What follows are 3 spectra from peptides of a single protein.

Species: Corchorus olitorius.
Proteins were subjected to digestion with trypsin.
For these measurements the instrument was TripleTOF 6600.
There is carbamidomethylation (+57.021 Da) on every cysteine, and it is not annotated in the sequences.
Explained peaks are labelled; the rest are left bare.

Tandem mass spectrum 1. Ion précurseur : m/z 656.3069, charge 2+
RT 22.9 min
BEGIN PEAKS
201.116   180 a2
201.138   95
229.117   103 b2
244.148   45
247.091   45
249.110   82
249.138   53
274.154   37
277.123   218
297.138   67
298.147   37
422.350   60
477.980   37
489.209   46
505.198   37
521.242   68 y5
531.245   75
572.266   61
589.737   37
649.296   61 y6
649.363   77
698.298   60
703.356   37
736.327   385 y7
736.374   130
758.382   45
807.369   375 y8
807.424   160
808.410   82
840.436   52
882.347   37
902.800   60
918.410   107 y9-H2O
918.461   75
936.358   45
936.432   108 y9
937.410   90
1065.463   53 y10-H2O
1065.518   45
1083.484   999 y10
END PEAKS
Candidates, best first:
- EVFEASQTSGEK: 99%

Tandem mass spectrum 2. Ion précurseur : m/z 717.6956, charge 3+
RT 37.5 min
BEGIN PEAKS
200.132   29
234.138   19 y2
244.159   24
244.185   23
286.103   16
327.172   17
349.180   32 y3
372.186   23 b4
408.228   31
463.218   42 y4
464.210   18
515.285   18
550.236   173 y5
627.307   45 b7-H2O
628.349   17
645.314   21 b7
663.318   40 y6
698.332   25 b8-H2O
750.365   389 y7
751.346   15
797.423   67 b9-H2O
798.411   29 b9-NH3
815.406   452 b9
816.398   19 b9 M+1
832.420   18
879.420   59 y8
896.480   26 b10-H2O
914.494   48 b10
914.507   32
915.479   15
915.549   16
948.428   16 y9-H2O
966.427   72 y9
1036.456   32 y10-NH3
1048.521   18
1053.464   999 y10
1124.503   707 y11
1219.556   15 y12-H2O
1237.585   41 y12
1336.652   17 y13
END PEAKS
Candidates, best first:
- TAQASSVAVVLASSESLSNDSK: 99%

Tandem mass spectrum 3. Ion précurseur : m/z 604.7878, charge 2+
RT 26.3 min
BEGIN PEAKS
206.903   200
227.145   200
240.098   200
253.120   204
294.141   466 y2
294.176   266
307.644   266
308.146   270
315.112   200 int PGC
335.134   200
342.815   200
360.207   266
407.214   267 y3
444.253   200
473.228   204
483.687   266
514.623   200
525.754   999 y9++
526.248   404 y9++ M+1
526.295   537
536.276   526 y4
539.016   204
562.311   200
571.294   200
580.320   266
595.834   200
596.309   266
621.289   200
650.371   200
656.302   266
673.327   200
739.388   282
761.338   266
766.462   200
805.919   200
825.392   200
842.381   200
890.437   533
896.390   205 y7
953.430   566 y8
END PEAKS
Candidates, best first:
- TGPGCSIEIM(ox)K: 99%

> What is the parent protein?
Cytosol aminopeptidase domain-containing protein (COLO4_18809, A0A1R3J7R5).

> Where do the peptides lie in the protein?
TAQASSVAVVLASSESLSNDSK (184-205), TGPGCSIEIMK (363-373), EVFEASQTSGEK (488-499).

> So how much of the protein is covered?
Coverage: 45 of 581 residues, 8%.